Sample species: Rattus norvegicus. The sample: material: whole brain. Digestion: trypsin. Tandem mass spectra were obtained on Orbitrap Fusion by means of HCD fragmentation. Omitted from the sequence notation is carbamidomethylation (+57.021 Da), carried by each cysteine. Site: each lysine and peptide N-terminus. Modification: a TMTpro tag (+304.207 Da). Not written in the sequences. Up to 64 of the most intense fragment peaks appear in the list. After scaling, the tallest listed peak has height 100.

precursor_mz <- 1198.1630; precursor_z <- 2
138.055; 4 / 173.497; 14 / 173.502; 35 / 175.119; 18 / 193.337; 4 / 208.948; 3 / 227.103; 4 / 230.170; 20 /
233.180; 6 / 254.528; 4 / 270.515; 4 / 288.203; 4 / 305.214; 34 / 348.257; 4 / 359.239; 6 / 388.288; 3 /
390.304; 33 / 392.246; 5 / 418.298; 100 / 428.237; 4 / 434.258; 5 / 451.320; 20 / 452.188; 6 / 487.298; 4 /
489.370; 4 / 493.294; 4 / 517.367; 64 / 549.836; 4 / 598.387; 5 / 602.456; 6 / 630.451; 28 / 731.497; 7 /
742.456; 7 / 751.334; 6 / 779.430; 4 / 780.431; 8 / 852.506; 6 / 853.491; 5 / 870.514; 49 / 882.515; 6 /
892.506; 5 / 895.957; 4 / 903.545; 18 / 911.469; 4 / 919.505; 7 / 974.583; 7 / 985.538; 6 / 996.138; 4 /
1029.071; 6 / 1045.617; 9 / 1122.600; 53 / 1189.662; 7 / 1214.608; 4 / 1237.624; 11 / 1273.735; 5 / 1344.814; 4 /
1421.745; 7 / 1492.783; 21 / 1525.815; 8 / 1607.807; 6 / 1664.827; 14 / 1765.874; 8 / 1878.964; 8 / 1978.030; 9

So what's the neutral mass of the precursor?
Mass (neutral) 2394.311 Da, computed as (m/z − 1.00728) × 2.

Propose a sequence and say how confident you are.
IVITGDAALDHDQALAQAIR [99%]

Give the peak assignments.
b1 (418.30); b2 (517.37); y10 (1122.60); y8 (870.51); cleaved tag (305.21); a1 (390.30); b3 (630.45); y14 (1492.78); b6 (903.55); y1 (175.12); y16 (1664.83); y11 (1237.62); y19 (1978.03); b8 (1045.62); y17 (1765.87); b12 (1525.82); y18 (1878.96); parent-NH3++ (1189.66); b7 (974.58); y7 (742.46); y13 (1421.75); b4 (731.50); b15++ (919.51); a3 (602.46); int. HDQA (452.19); y9 (985.54); y3 (359.24); y15 (1607.81); b10 (1273.74); y8-NH3 (853.49); a2 (489.37); y2 (288.20); y4 (487.30)

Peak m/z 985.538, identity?
That peak, m/z 985.538, is y9: the last 9 residues (DQALAQAIR), charge 1+.

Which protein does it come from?
Erythrocyte membrane protein band 4.1-like 2 (Epb41l2, A0A0G2K162), residues 1001 to 1020.

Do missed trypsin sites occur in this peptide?
No missed sites.